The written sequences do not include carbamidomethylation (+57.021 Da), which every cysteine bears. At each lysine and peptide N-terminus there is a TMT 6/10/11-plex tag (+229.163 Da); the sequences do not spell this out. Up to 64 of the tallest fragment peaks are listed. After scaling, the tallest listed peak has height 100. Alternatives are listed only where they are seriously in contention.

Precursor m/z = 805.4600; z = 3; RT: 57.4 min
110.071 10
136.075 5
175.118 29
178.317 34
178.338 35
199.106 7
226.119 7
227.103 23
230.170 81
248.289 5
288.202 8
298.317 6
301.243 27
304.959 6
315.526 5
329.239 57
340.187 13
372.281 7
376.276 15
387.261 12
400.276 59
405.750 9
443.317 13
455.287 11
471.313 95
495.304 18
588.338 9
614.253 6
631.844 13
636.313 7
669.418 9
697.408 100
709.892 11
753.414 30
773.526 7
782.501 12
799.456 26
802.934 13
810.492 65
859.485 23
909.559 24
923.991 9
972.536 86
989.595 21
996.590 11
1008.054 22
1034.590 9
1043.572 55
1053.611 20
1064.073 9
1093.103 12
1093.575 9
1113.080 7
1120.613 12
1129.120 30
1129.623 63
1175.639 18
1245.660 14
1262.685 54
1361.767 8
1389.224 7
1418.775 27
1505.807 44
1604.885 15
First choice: VAAPEIVSGVSGESEQKLR (very strong)
Modified residues: only the fixed ones | Elemental formula: C99[13C]8H182N26[15N]2O34 | Error: -0.0 ppm | Explained intensity: 80% | Bonds covered: 15 of 18 | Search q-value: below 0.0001 | From protein: Nuclear valosin-containing protein-like (NVL, O15381) | Position in protein: 329-347 | Species: Homo sapiens | Neutral mass: 2413.358 Da | Order taken from the database: G12-E13, S14-E15, Q16-K17
Matched peaks:
175.118	y1
199.106	int(PE-CO)
227.103	int(PE)
230.170	intact tag
288.202	y2
301.243	a1
329.239	b1
340.187	int(PEI)
372.281	a2
387.261	y4 2+
400.276	b2
443.317	a3
471.313	b3
495.304	y6 2+
588.338	y8 2+
631.844	y9 2+
697.408	b5
709.892	y11 2+
753.414	y12 2+
773.526	y4
782.501	a6
799.456	precursor-H2O 3+
802.934	y13 2+
810.492	b6
859.485	y14 2+
909.559	b7
923.991	y15 2+
972.536	y16 2+
989.595	y6
996.590	b8
1008.054	y17 2+
1043.572	y18 2+
1053.611	b9
1064.073	b17 2+
1120.613	b18 2+
1175.639	y8
1245.660	y9-NH3
1262.685	y9
1361.767	y10
1418.775	y11
1505.807	y12
1604.885	y13

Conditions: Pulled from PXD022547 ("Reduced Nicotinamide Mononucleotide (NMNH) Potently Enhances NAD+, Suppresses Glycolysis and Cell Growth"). In terms of species, the sample is from Homo sapiens. The sample: material: cultured cells. Protease for the digest: trypsin. Fragmentation was carried out by HCD, with Orbitrap Fusion Lumos as the instrument.